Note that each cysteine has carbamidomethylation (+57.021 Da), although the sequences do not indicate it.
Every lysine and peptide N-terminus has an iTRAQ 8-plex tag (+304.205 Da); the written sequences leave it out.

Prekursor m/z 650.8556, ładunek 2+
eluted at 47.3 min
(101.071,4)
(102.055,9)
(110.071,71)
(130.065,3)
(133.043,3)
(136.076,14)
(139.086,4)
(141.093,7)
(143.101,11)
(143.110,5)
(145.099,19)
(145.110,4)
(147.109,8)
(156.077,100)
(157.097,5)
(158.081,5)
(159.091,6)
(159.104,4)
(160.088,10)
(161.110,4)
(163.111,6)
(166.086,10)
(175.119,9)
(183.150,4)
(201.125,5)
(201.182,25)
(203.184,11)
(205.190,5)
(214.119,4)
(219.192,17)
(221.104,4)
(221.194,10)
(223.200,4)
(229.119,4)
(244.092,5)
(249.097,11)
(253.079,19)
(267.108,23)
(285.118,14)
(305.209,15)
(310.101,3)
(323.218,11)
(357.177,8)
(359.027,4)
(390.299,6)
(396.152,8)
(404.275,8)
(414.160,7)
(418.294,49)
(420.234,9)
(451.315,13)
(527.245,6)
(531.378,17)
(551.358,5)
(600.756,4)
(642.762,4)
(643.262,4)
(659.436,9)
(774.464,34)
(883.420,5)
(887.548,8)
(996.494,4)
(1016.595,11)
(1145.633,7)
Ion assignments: 101.071 = immonium Q, 102.055 = immonium E, 110.071 = immonium H, 156.077 = y1, 201.125 = DI-CO internal, 229.119 = DI internal, 244.092 = QD internal, 267.108 = y2-H2O, 285.118 = y2, 357.177 = LQD internal, 390.299 = a1, 396.152 = y3-H2O, 414.160 = y3, 418.294 = b1, 527.245 = y4, 531.378 = b2, 659.436 = b3, 774.464 = b4, 883.420 = y7, 887.548 = b5, 1016.595 = b6, 1145.633 = b7
Peptide: ILQDIEEH 99%
Chemical formula: C50[13C]7H93N14[15N]O19; Calculated monoisotopic mass: 1299.6977 Da; Share of listed intensity explained: 55%; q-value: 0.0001; Residues the ladder does not order: none

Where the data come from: The sample is from Penaeus vannamei. Digest: trypsin. The mass spectrometer used for acquisition was Q Exactive HF.